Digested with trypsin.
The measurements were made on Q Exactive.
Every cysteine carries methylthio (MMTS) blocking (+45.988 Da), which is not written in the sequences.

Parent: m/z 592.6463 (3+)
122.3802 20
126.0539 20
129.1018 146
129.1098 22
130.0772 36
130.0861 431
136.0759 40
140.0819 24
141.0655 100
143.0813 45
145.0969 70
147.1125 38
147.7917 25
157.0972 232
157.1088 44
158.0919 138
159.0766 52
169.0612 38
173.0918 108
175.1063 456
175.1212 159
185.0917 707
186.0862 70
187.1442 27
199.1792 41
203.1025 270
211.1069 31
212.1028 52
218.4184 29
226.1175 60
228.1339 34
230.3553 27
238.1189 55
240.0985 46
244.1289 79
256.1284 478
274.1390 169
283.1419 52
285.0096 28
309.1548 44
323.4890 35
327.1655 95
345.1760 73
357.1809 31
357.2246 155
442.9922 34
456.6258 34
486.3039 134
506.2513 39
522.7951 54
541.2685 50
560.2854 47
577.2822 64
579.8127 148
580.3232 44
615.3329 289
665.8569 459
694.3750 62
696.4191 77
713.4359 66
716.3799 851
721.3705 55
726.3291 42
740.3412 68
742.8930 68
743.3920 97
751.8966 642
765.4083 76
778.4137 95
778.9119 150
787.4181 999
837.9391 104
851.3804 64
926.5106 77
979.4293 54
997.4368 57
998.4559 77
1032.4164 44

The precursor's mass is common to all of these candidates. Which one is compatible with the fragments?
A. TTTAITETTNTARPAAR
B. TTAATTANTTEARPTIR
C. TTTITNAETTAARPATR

The peptide is TTAATTANTTEARPTIR (B). Matches (b and y ions) = 4 for A, 15 for B and 4 for C.

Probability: 0.99
Assigned peaks:
- 143.0813: internal-AA
- 145.0969: internal-TA-CO
- 157.1088: y1-H2O
- 158.0919: y1-NH3
- 173.0918: internal-TA
- 175.1063: a2
- 175.1212: y1
- 185.0917: b2-H2O
- 186.0862: internal-AN
- 203.1025: b2
- 226.1175: internal-TAA-H2O
- 244.1289: internal-TAA
- 256.1284: b3-H2O
- 274.1390: b3
- 327.1655: b4-H2O
- 345.1760: b4
- 357.2246: y6++
- 486.3039: y4
- 522.7951: y9++
- 579.8127: y10++
- 615.3329: y11++
- 665.8569: y12++
- 696.4191: y6-NH3
- 713.4359: y6
- 716.3799: y13++
- 742.8930: y14-H2O++
- 743.3920: y14-NH3++
- 751.8966: y14++
- 778.4137: y15-H2O++
- 778.9119: y15-NH3++
- 787.4181: y15++
- 837.9391: y16++
- 926.5106: y8-NH3